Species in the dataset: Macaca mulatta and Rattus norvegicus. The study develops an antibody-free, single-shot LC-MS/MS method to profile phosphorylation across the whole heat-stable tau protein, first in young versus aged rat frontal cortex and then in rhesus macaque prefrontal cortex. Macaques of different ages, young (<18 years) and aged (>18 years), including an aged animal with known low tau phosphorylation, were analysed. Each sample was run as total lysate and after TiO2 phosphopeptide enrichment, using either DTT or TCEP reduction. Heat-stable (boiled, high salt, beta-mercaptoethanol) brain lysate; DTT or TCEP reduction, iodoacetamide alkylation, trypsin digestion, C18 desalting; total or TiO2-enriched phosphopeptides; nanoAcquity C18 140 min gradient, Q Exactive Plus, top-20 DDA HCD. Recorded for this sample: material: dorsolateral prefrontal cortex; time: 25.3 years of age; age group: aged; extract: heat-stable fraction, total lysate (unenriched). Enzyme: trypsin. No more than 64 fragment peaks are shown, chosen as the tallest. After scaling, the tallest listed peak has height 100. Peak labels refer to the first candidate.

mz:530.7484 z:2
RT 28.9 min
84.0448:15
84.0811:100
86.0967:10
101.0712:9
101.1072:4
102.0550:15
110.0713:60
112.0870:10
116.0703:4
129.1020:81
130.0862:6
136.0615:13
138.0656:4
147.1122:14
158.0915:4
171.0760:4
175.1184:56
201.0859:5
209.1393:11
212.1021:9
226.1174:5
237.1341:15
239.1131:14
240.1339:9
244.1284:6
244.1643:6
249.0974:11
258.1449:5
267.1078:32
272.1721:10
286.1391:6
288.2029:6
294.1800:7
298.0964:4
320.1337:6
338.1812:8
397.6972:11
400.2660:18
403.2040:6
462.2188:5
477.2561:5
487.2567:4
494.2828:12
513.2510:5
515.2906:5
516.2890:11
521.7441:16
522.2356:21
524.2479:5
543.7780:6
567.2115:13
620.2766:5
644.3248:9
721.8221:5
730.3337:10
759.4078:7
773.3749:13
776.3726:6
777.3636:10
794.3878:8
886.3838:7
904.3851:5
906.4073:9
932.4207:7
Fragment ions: 84.0448 imm. E-H2O, 102.0550 imm. E, 110.0713 imm. H, 112.0870 imm. R-NH3, 158.0915 y1-NH3+, 175.1184 y1+, 239.1131 a2+, 249.0974 b2-H2O+, 267.1078 b2+, 320.1337 b3-H2O+, 397.6972 y6++, 462.2188 y7++, 477.2561 y3-NH3+, 494.2828 y3+, 521.7441 parent-H2O++, 522.2356 parent-NH3++, 567.2115 b5+, 776.3726 y6-H2O+, 777.3636 y6-NH3+, 794.3878 y6+, 886.3838 b7+, 906.4073 y7-NH3+
Best match: HEANDYRR, probability 0.99
Chemical formula: C43H65N17O15; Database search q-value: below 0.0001; Observed mass: 1059.482 Da